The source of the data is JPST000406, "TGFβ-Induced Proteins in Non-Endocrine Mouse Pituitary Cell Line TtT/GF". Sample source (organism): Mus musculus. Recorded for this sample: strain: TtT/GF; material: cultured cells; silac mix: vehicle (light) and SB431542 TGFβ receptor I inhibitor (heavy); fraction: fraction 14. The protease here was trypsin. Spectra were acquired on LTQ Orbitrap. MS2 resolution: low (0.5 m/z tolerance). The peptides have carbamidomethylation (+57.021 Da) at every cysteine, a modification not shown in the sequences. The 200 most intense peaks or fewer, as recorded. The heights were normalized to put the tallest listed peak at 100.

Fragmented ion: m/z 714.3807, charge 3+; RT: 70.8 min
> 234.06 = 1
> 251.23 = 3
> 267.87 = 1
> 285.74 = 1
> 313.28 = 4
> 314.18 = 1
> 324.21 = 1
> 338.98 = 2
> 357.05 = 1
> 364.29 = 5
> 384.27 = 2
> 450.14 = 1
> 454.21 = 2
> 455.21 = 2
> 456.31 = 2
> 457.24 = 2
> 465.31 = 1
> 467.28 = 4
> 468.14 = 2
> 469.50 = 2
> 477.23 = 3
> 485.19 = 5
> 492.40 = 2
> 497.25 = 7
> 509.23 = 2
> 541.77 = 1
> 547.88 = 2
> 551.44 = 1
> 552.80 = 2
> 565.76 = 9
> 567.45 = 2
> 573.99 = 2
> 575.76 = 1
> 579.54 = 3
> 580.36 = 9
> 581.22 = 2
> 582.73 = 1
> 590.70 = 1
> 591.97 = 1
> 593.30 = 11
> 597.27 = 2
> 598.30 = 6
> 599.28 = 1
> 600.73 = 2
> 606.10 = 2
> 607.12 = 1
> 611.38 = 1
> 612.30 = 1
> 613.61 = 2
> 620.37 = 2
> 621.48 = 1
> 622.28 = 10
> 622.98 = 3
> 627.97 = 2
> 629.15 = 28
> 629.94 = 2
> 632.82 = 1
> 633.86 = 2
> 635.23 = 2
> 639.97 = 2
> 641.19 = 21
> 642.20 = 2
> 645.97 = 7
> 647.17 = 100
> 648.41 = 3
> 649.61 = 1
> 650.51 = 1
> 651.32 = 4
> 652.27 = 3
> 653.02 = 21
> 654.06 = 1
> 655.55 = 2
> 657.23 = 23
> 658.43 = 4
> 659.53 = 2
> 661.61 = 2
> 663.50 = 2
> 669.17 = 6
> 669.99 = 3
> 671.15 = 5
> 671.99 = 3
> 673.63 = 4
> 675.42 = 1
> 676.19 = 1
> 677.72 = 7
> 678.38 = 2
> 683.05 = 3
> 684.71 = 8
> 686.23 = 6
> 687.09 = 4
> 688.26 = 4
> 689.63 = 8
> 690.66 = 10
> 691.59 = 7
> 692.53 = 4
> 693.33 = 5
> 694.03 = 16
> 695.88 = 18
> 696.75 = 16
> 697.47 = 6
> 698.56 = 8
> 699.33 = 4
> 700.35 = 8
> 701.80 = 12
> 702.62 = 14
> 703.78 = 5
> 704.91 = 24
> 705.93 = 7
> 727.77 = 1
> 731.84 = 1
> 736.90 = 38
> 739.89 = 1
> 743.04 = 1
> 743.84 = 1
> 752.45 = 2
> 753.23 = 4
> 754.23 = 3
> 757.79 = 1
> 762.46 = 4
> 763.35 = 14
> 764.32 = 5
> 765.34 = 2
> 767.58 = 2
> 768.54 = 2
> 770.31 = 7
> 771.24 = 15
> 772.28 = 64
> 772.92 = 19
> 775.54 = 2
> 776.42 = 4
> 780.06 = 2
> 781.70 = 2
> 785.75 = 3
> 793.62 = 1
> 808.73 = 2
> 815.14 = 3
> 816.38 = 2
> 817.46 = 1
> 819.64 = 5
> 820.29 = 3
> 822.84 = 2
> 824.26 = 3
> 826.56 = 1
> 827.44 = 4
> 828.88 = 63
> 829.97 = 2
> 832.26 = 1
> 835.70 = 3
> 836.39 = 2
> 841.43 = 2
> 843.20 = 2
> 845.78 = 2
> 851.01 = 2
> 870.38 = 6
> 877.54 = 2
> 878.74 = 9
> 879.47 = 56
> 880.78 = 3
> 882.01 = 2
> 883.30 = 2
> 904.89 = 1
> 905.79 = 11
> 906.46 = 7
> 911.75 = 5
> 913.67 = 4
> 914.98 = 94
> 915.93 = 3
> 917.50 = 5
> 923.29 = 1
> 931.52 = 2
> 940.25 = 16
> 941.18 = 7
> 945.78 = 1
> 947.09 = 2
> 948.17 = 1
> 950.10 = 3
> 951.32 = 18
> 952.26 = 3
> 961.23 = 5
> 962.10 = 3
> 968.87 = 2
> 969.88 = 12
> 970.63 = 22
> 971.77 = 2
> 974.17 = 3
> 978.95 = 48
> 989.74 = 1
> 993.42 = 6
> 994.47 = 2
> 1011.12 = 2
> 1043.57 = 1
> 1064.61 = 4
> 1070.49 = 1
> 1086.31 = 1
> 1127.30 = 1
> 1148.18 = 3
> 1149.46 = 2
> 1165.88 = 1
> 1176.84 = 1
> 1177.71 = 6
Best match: ALQATLATQLHGIDDHFQR(+6.02)
Assignment confidence: almost certain, 99%
Other contenders: -
Chemical formula: C87[13C]6H147N29O29
Mass error: +3.8 ppm
Bond coverage: 9 of 18
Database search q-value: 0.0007
Species: Mus musculus
Marked peaks:
b3 313.28
b4 384.27
b5 485.19
y9^2 or b11-18^2 565.76
b6-18 580.36
b6-18+i 581.22
y4 593.30
b6 598.30
b6+i 599.28
y10^2 622.28
y17-18^3 647.17
y17^3 653.02
y12^2 736.90
y13-18^2 763.35
y13^2 772.28
y14^2 828.88
y15^2 879.47
y16^2 914.98
y17^2 978.95
y8 993.42
y8+i 994.47